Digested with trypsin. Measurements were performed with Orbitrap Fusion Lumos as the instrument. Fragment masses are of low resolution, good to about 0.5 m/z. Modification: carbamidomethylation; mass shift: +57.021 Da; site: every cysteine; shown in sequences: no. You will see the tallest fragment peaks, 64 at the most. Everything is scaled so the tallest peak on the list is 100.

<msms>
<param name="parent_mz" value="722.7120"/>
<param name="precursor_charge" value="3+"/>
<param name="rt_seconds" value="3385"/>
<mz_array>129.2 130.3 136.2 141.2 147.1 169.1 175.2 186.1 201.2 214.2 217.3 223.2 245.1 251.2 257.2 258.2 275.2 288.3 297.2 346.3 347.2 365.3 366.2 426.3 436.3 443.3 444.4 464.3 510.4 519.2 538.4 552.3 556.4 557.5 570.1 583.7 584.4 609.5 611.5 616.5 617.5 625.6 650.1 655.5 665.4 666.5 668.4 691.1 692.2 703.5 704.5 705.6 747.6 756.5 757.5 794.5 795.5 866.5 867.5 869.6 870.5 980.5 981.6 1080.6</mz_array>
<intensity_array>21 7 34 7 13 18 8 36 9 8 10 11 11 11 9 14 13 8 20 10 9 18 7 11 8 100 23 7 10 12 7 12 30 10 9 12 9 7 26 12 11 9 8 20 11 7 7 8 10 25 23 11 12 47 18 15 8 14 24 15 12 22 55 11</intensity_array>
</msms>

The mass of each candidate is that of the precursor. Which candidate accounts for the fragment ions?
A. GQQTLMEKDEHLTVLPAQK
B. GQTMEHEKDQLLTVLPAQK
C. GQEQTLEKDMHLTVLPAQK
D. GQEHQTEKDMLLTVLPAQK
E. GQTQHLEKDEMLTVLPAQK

Select E (GQTQHLEKDEMLTVLPAQK). Matched b and y ions per candidate: 11 for A, 10 for B, 11 for C, 11 for D and 15 for E.

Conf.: 99%
Fragment assignments:
y1: 147.1
b2-17: 169.1
b2: 186.1
y2-18: 257.2
y2-17: 258.2
y2: 275.2
y3: 346.3
y4: 443.3
y4+i: 444.4
b9-18(2+): 510.4
b9(2+): 519.2
y5-18: 538.4
b5: 552.3
y5: 556.4
y5+i: 557.5
b10(2+): 583.7
y6: 655.5
b6: 665.4
b13-18(2+): 747.6
y7: 756.5
y7+i: 757.5
b7: 794.5
b7+i: 795.5
y15-18(2+): 867.5
y8: 869.6